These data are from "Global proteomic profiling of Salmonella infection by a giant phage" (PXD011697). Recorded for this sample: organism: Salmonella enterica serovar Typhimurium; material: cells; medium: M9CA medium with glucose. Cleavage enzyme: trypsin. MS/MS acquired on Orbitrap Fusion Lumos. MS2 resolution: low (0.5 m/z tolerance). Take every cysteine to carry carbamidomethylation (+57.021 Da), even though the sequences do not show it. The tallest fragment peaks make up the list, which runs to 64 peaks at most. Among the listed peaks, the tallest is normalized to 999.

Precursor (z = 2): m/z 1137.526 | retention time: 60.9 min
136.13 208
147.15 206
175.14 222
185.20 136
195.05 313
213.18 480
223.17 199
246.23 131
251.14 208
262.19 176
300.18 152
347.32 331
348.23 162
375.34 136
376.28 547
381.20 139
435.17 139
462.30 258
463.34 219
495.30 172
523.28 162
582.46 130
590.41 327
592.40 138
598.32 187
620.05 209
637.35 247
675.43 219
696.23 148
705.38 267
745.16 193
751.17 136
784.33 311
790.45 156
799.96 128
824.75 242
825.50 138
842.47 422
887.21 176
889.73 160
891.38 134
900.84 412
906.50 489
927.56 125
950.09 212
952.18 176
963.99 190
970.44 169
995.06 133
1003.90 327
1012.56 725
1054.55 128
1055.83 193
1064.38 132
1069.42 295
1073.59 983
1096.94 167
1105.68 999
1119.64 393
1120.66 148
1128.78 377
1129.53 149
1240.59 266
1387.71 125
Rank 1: YSPDYFNFGNVQHDKDTVK
Match probability: 99%
Other possibilities: n/a
Modifications: none | Formula: C103H144N26O33 | Explained intensity: 33% | Order taken from the database: Y1-S2, Y5-N7, N10-V11
Fragment annotation: y1 = 147.15; a2 = 223.17; y2 = 246.23; b2 = 251.14; y3 = 347.32; b3 = 348.23; a4 = 435.17; y4 = 462.30; y5 = 590.41; y10++ = 592.40; a5 = 598.32; y6 = 705.38; y7 = 842.47; y15++ = 906.50; y16++ = 963.99; y8 = 970.44; y17++ = 1012.56; p-H2O++ = 1128.78; y11 = 1240.59; y12 = 1387.71